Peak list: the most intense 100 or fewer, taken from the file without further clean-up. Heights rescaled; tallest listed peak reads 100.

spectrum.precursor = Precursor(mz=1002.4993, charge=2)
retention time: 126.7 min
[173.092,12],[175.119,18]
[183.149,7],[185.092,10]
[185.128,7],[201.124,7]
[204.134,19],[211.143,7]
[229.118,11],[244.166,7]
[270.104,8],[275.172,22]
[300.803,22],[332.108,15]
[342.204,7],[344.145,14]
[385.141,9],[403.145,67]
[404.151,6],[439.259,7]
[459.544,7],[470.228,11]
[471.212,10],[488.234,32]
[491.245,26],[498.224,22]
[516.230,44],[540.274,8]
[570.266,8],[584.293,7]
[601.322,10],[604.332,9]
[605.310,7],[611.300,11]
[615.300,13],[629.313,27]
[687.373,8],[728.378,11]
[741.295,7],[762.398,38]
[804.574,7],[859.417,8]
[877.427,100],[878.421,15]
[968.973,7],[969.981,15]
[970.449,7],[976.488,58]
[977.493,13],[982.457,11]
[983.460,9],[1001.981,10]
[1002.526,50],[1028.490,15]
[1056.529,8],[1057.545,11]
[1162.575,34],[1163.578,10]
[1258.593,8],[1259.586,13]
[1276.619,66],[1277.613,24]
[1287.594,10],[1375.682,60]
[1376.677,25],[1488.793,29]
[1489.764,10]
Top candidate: ATDDIIVNWVN[Deamidated]GTLSEAGK
Match confidence: 99%
Formula: C87H138N22O32
Precursor error: -0.4 ppm
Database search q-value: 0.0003
Source protein: Plastin-3 (Pls3, Q63598)
Location: 519-537
Organism: Rattus norvegicus
Peak identities: 173.09 b2; 201.12 internal LS; 204.13 y2; 229.12 internal DI; 270.10 b3-H2O; 275.17 y3; 332.11 internal TDD; 342.20 internal DII; 344.15 internal DDI; 385.14 b4-H2O; 403.15 b4; 404.15 b4 iso1; 488.23 a5; 491.25 y5; 498.22 b5-H2O; 516.23 b5; 601.32 a6; 604.33 y6; 611.30 b6-H2O; 629.31 b6; 687.37 y7-H2O; 728.38 b7; 762.40 y8; 859.42 y9-H2O; 877.43 y9; 976.49 y10; 977.49 y10 iso1; 1028.49 b9; 1162.58 y11; 1163.58 y11 iso1; 1258.59 y12-H2O; 1259.59 y12-NH3; 1276.62 y12; 1277.61 y12 iso1; 1375.68 y13; 1376.68 y13 iso1

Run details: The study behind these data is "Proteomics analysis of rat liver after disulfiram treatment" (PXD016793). Sample origin: Rattus norvegicus. The study asks how long-term dietary disulfiram changes the liver proteome in relation to its anti-obesity effects. Male Sprague-Dawley rats were fed standard diet alone or supplemented with a low or high dose of disulfiram for 12 weeks (8 per group). Livers were analysed by label-free proteomics. Sample details: strain: Sprague-Dawley; material: liver; treatment: disulfiram; dose: 100 mg/kg body weight; medium: standard diet; time: 12 weeks. The protease used was trypsin. Run on Q Exactive, fragmented with HCD.